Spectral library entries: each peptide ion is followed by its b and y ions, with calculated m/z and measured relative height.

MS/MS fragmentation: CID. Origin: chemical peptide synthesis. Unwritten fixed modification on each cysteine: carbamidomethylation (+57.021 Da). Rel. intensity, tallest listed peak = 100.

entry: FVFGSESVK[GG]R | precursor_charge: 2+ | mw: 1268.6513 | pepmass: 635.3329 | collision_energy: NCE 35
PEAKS
247.14(10%) = b2
394.21(3%) = b3
410.22(3%) = y6++
417.26(12%) = y2
451.23(2%) = b4
512.26(100%) = y8++
516.33(5%) = y3
538.27(2%) = b5
561.80(6%) = y9++
603.36(17%) = y4
667.31(2%) = b6
732.40(11%) = y5
754.34(1%) = b7
819.43(12%) = y6
853.41(2%) = b8
876.45(29%) = y7
1023.52(33%) = y8
1095.55(6%) = b9

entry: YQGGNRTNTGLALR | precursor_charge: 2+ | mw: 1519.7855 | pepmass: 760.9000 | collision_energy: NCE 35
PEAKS
288.20(3%) = y2
292.13(16%) = b2
349.15(6%) = b3
359.24(19%) = y3
372.72(6%) = y7++
389.19(3%) = b7++
423.25(3%) = y8++
446.21(6%) = b8++
472.32(13%) = y4
501.30(19%) = y9++
520.22(6%) = b5
525.24(10%) = b10++
529.35(26%) = y5
558.32(10%) = y10++
581.78(10%) = b11++
586.83(23%) = y11++
615.34(42%) = y12++
617.30(16%) = b12++
630.39(39%) = y6
676.32(52%) = b6
679.37(13%) = y13++
744.44(100%) = y7
777.36(13%) = b7
845.48(84%) = y8
891.41(19%) = b8
992.45(10%) = b9
1049.48(13%) = b10
1162.56(42%) = b11
1229.67(3%) = y12
1233.60(58%) = b12
1346.68(100%) = b13

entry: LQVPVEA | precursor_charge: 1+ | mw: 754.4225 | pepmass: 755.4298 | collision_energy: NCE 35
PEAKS
219.10(1%) = y2
242.15(1%) = b2
341.22(3%) = b3
415.22(100%) = y4
438.27(2%) = b4
514.29(23%) = y5
537.34(9%) = b5
642.35(2%) = y6
666.38(32%) = b6

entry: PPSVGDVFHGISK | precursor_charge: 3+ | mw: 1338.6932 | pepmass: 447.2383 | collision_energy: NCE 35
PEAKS
147.11(4%) = y1
195.11(5%) = b2
234.14(11%) = y2
271.16(27%) = y5++
282.14(2%) = b3
344.69(21%) = y6++
347.23(4%) = y3
381.21(3%) = b4
394.23(91%) = y7++
404.25(45%) = y4
438.23(5%) = b5
468.73(29%) = b9++
480.25(18%) = y9++
497.24(41%) = b10++
529.79(10%) = y10++
541.31(49%) = y5
553.26(81%) = b6
573.30(22%) = y11++
597.30(34%) = b12++
621.83(100%) = y12++
652.33(27%) = b7
688.38(21%) = y6
787.45(5%) = y7
799.40(18%) = b8
902.47(2%) = y8
959.49(9%) = y9
1058.56(3%) = y10
1145.59(1%) = y11

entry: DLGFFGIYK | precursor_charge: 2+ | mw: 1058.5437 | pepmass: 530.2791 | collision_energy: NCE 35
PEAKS
229.12(27%) = b2
286.14(9%) = b3
310.18(8%) = y2
387.71(2%) = y6++
416.22(1%) = y7++
433.21(15%) = b4
472.77(3%) = y8++
480.28(10%) = y4
580.28(5%) = b5
627.35(37%) = y5
750.38(6%) = b7
774.42(11%) = y6
831.44(100%) = y7
913.45(3%) = b8

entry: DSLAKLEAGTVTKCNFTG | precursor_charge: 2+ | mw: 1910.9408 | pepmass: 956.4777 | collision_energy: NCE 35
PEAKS
316.15(5%) = b3
387.19(15%) = b4
515.28(5%) = b5
543.30(10%) = b11++
578.28(10%) = y11++
593.82(10%) = b12++
598.23(20%) = y5
628.37(45%) = b6
642.80(5%) = y12++
657.87(10%) = b13++
699.34(10%) = y13++
726.32(30%) = y6
737.88(10%) = b14++
757.41(40%) = b7
763.39(15%) = y14++
794.90(25%) = b15++
798.91(10%) = y15++
827.37(60%) = y7
828.45(55%) = b8
855.45(15%) = y16++
868.44(25%) = b16++
885.47(15%) = b9
898.96(100%) = y17++
918.96(75%) = b17++
926.44(30%) = y8
986.52(10%) = b10
1027.49(15%) = y9
1084.51(55%) = y10
1085.58(40%) = b11
1155.55(55%) = y11
1186.63(20%) = b12
1284.59(40%) = y12
1314.73(30%) = b13
1397.67(40%) = y13
1474.76(5%) = b14
1525.77(10%) = y14

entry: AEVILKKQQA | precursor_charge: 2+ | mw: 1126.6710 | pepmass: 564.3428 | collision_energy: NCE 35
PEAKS
201.09(29%) = b2
218.11(2%) = y2
300.16(35%) = b3
327.71(6%) = b6++
346.17(3%) = y3
358.23(5%) = y6++
413.24(23%) = b4
414.77(20%) = y7++
455.79(7%) = b8++
464.30(100%) = y8++
474.27(22%) = y4
519.82(9%) = b9++
526.32(10%) = b5
528.82(27%) = y9++
602.36(36%) = y5
654.42(1%) = b6
715.45(46%) = y6
782.51(7%) = b7
828.53(26%) = y7
910.57(13%) = b8
927.60(8%) = y8

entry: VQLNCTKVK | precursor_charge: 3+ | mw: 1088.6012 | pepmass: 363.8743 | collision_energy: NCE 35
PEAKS
147.11(1%) = y1
228.13(20%) = b2
341.22(2%) = b3
375.20(6%) = y6++
422.72(4%) = b7++
431.74(100%) = y7++
472.26(2%) = b8++
475.32(1%) = y4
495.77(25%) = y8++
635.35(2%) = y5

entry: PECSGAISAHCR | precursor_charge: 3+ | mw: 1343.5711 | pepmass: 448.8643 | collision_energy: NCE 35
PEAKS
175.12(4%) = y1
227.10(16%) = b2
236.61(16%) = y3++
272.13(12%) = y4++
315.64(31%) = y5++
335.15(16%) = y2
372.18(11%) = y6++
387.13(13%) = b3
407.70(5%) = y7++
436.21(31%) = y8++
472.21(36%) = y3
474.17(5%) = b4
479.73(16%) = y9++
505.72(7%) = b10++
531.19(7%) = b5
543.25(28%) = y4
559.75(100%) = y10++
585.74(5%) = b11++
602.22(35%) = b6
624.27(36%) = y11++
630.28(54%) = y5
715.31(8%) = b7
743.36(7%) = y6
802.34(2%) = b8
814.40(1%) = y7
871.42(3%) = y8
958.45(1%) = y9

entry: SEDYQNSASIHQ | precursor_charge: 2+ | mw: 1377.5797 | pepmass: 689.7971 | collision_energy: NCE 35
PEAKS
217.08(9%) = b2
284.14(42%) = y2
332.11(32%) = b3
397.22(11%) = y3
442.71(5%) = y8++
484.25(100%) = y4
495.17(19%) = b4
524.25(5%) = y9++
555.29(39%) = y5
581.76(18%) = y10++
616.76(5%) = b11++
623.23(22%) = b5
642.32(45%) = y6
646.28(2%) = y11++
737.27(14%) = b6
756.36(66%) = y7
824.31(10%) = b7
884.42(31%) = y8
895.34(30%) = b8
982.37(5%) = b9
1047.49(16%) = y9
1095.46(13%) = b10
1162.51(22%) = y10
1232.52(9%) = b11